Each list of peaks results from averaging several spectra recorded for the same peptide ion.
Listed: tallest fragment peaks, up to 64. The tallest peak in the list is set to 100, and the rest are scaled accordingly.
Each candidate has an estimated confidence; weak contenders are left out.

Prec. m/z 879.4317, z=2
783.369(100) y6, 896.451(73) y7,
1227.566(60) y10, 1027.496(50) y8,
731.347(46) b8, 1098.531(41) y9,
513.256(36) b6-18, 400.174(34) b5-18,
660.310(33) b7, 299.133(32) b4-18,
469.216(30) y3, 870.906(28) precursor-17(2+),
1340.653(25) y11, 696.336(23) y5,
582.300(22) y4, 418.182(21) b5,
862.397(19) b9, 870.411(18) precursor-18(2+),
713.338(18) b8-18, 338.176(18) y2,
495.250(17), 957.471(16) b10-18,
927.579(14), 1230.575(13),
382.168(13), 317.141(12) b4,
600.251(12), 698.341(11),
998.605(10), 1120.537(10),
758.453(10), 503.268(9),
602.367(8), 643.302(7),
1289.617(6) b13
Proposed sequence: SASATIEAMLSNLMYR
Confidence: 0.99
Theoretical neutral mass: 1756.8488 Da
Matched intensity: 85%
From protein: indole-2-monooxygenase (CYP71C4, Q43257)
Order taken from the database: S1-A4, Y15-R16

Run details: Sample organism: Zea mays. Fragmented by CID.